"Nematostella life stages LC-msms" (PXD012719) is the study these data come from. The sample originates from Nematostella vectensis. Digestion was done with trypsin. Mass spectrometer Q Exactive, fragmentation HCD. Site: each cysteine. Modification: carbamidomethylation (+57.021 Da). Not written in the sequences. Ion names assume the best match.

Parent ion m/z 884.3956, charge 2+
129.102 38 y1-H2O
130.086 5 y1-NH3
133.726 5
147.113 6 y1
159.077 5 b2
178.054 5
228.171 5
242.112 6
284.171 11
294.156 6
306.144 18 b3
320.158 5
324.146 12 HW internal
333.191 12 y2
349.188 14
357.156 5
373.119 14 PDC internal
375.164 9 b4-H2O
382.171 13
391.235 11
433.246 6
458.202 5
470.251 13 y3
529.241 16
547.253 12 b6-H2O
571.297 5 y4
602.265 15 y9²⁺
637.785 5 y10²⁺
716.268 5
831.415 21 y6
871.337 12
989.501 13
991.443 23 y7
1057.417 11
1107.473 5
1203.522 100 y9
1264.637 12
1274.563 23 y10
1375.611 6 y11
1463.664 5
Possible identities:
1. TGFSTAPDCPYTHWK (prob. 99%)
Modifications: only the fixed ones; Error: +2.5 ppm; Matched intensity: 66%; Bonds covered: 11 of 14; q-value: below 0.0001; Protein's organism: Nematostella vectensis; Observed mass: 1766.777 Da